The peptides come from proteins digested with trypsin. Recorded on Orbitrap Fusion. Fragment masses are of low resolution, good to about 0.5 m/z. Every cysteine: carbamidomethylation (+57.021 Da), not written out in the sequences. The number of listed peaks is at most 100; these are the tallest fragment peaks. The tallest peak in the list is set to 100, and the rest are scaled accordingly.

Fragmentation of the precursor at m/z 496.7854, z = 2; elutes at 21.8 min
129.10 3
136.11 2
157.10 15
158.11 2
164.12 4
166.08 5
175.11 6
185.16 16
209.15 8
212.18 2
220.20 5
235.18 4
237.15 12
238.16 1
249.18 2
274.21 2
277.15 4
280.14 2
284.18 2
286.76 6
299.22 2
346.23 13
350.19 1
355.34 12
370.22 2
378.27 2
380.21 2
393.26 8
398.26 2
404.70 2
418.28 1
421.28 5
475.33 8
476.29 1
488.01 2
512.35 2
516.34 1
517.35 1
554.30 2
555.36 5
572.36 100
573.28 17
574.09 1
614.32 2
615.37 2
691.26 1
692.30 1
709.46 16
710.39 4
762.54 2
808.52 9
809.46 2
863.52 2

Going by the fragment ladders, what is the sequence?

For the precursor at m/z 496.7854 in charge state 2+, the neutral mass is 991.556 Da.

y series read C-terminus first; origin at water plus a proton (19.018):
y1 175.11: +156.09 = R
y2 274.21: +99.10 = V
y4 418.28: +144.07 = possibly G + S
y5 475.33: +57.05 = G
y6 572.36: +97.03 = P
y7 709.46: +137.10 = H
y8 808.52: +99.06 = V
Spacing between the final y ion and MH+: 184.04 = possibly A + L/I, or P + S

b series (read from the N-terminus; start 1.007, a proton):
b2 185.16: +184.15 = possibly A + L/I, or P + S
b4 421.28: +236.12 = possibly H + V

The steps fix (184.15 Da)VHPG(144.07 Da)VR, where a mass stands for residues that they leave open.

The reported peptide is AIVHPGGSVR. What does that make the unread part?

184.15 = AI (calculated 184.121)
144.07 = GS (calculated 144.053)
Peptide mass: 991.556 Da (calculated).

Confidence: 0.99
Marked peaks: 157.10 (y1-H2O or a2); 175.11 (y1); 185.16 (b2); 274.21 (y2); 286.76 (y6^2); 346.23 (y7-H2O^2); 355.34 (y7^2); 393.26 (a4); 418.28 (y4); 421.28 (b4); 475.33 (y5); 476.29 (y5+i); 554.30 (y6-H2O); 555.36 (y6-NH3); 572.36 (y6); 573.28 (y6+i); 615.37 (b7-NH3); 709.46 (y7); 710.39 (y7+i); 808.52 (y8); 809.46 (y8+i)